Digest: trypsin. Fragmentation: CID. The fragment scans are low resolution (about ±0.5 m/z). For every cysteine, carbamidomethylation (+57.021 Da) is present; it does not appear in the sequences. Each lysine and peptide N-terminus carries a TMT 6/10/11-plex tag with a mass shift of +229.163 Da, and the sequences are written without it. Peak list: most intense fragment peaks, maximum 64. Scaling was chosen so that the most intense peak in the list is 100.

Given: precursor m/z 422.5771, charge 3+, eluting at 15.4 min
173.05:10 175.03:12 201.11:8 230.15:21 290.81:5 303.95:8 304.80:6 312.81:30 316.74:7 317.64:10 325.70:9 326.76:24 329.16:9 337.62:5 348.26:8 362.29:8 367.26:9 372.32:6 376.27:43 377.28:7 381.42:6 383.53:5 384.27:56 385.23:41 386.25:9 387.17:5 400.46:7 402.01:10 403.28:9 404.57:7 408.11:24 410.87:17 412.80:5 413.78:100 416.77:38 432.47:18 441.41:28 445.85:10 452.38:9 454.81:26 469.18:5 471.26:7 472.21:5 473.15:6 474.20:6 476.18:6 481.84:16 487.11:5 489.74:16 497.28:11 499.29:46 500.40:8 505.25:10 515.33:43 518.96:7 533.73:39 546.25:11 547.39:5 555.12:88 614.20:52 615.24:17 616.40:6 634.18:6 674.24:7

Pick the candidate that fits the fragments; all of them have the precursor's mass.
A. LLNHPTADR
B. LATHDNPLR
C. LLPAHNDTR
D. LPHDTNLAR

LATHDNPLR, option B. For the b and y ions, the match counts are 3 for A, 11 for B, 4 for C and 4 for D.

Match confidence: high, 99%
Fragment assignments: b_5(2+) at 384.27; y_5 at 614.20; y_4 at 499.29; b_3 at 515.33; y_6(2+) at 376.27; y_3 at 385.23; precursor-H2O(3+) at 416.77; b_6(2+) at 441.41; b_4(2+) at 326.76; y_5 iso1 at 615.24; b_7(2+) at 489.74; y_1 at 175.03; b_8(2+) at 546.25; b_3-H2O at 497.28; b_4-H2O(2+) at 317.64; y_3-H2O or y_6-H2O(2+) at 367.26; y_4 iso1 at 500.40